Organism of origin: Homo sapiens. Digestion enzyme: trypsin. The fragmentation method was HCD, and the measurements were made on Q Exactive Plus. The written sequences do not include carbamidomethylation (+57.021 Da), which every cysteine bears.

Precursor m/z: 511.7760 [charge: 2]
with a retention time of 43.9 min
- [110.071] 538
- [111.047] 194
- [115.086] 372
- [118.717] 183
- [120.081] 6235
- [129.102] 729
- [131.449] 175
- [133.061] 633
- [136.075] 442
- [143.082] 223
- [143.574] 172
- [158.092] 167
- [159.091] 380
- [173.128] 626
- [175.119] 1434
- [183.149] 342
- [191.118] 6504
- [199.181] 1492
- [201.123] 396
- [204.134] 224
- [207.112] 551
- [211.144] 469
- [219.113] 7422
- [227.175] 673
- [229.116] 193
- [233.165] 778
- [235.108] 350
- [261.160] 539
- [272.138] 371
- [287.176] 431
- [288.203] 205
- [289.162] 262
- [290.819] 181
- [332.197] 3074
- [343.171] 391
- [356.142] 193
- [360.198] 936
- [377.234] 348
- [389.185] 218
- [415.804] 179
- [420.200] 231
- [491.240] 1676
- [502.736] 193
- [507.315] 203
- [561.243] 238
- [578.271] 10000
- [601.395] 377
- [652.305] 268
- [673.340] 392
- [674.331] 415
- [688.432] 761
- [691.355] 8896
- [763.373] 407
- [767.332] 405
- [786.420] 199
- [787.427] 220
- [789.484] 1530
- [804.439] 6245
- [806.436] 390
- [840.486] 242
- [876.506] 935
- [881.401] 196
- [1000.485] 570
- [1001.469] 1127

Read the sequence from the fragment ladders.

A precursor at m/z 511.7760 with charge 2+ means a neutral mass of 1021.537 Da.

Starting from water plus a proton (19.018), the y series reads from the C-terminus:
y1 175.119: +156.101 = R
y2 289.162: +114.043 = N
y3 360.198: +71.036 = A
y4 491.240: +131.042 = M
y5 578.271: +87.031 = S
y6 691.355: +113.084 = L/I
y7 804.439: +113.084 = L/I
Delta (MH+ - last y): 218.11 = a mass that would fit A + F

Here is the b series, read from the N-terminus and starting from a proton (1.007):
b2 219.113: +218.106 = a mass that would fit A + F
b3 332.197: +113.084 = L/I

Sequence with mass gaps: [218.106]LLSMANR. Leu and Ile weigh the same, so both are written L.

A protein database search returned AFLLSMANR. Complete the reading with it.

The gap of 218.106 is AF, calculated 218.106.
Its calculated mass is 1021.538 Da, and the precursor gives 1021.537.

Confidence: 99%
Peak identities: 175.119 [y1], 289.162 [y2], 360.198 [y3], 491.240 [y4], 578.271 [y5], 691.355 [y6], 804.439 [y7], 219.113 [b2], 332.197 [b3], 158.092 [y1-NH3], 272.138 [y2-NH3], 343.171 [y3-NH3], 561.243 [y5-NH3], 673.340 [y6-H2O], 674.331 [y6-NH3], 191.118 [a2], 173.128 [internal LS-CO], 199.181 [internal LL-CO], 201.123 [internal LS], 227.175 [internal LL], 233.165 [internal FL-CO], 261.160 [internal FL], 120.081 [F immonium]